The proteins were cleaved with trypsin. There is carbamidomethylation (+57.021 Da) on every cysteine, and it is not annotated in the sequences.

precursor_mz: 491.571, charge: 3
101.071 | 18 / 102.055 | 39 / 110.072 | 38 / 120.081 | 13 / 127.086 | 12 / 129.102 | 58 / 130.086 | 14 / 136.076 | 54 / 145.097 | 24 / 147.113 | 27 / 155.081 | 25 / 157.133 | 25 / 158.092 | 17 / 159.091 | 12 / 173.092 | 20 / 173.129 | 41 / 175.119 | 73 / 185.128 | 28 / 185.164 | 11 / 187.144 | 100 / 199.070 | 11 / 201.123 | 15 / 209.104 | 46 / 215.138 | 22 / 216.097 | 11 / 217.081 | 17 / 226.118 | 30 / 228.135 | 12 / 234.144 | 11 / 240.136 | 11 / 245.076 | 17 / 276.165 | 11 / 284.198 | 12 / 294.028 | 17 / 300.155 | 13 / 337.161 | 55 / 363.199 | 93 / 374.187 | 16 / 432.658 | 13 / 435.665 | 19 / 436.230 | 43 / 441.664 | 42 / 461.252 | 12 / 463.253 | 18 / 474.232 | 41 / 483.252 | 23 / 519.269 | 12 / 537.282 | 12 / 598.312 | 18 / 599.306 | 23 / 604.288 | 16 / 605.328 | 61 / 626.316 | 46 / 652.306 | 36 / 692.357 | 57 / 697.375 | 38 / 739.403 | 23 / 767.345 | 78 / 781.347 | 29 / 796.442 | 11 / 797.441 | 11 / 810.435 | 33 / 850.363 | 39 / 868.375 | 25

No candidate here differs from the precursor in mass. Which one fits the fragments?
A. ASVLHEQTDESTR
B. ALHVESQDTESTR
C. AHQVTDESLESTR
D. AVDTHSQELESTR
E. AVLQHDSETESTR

The answer is C, AHQVTDESLESTR. Matched fragment ions of the b and y series: 3 for A, 4 for B, 12 for C, 5 for D and 4 for E.

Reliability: confident, 99%
Interpreted peaks: y1 = 175.119, y2 = 276.165, y3 = 363.199, y5 = 605.328, y6 = 692.357, b2 = 209.104, b3 = 337.161, b4 = 436.230, b5 = 537.282, b6 = 652.306, b7 = 781.347, b8 = 868.375, y1-NH3 = 158.092, y4-H2O = 474.232, b5-H2O = 519.269, b8-H2O = 850.363, immonium Q = 101.071, immonium E = 102.055, immonium H = 110.072